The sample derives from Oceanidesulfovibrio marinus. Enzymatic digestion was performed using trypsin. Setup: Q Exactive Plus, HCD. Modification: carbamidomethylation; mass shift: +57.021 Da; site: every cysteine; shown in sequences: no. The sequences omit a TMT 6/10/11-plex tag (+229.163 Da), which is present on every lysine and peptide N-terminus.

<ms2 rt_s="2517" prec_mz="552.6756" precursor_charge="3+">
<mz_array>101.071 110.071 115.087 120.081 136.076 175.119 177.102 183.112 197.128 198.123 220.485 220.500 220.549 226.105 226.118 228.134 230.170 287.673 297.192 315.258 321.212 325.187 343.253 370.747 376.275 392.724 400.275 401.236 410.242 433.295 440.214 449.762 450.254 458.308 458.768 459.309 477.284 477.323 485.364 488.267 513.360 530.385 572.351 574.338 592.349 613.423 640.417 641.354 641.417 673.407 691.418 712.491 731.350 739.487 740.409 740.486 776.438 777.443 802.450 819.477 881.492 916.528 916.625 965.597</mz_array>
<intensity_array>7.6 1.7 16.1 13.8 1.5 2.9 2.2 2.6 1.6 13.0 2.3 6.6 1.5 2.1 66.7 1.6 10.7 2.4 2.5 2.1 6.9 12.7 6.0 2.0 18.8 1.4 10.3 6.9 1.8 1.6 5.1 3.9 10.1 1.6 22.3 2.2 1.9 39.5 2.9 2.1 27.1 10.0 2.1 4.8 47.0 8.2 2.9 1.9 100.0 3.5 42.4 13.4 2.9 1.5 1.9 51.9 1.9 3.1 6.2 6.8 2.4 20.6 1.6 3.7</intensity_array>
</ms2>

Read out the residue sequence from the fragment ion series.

Precursor at m/z 552.6756 and 3+, hence neutral mass 1655.005 Da.

The y-ion series, read from the C-terminus, with a start of 19.018 (water plus a proton):
y1 376.275: +357.257 = K(+229.16)
y2 477.323: +101.048 = T
y3 592.349: +115.026 = D
y4 691.418: +99.069 = V
y5 819.477: +128.059 = Q
y6 916.528: +97.051 = P
Subtracting the last y ion from MH+: 739.48 = a gap of unknown composition

b ladder from the N-terminus, baseline proton = 1.007:
b1 343.253: +342.246 = L/I with the terminal +229.16
b2 400.275: +57.022 = G
b3 513.360: +113.085 = L/I
b4 641.417: +128.057 = Q
b5 740.486: +99.069 = V
b7 965.597: +225.111 = a gap that fits P + Q (order open)

So the match is IGLQVPQVDTK, and its mass works out to 1655.002 Da. Caveat: nothing in these steps tells L from I.

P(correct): 99%
Peak assignments: immonium Q at 101.071; int. VP at 197.128; int. PQ-CO at 198.123; int. PQ at 226.118; int. QV at 228.134; whole tag at 230.170; y3-H2O++ at 287.673; a1 at 315.258; int. QVP at 325.187; b1 at 343.253; y1 at 376.275; b2 at 400.275; y5-H2O++ at 401.236; y5++ at 410.242; int. PQVD at 440.214; y6-H2O++ at 449.762; y6-NH3++ at 450.254; y6++ at 458.768; y2-H2O at 459.309; y2 at 477.323; a3 at 485.364; b3 at 513.360; y3-H2O at 574.338; y3 at 592.349; a4 at 613.423; b4 at 641.417; y4-H2O at 673.407; y4 at 691.418; a5 at 712.491; b5 at 740.486; y5-NH3 at 802.450; y5 at 819.477; y6 at 916.528; b7 at 965.597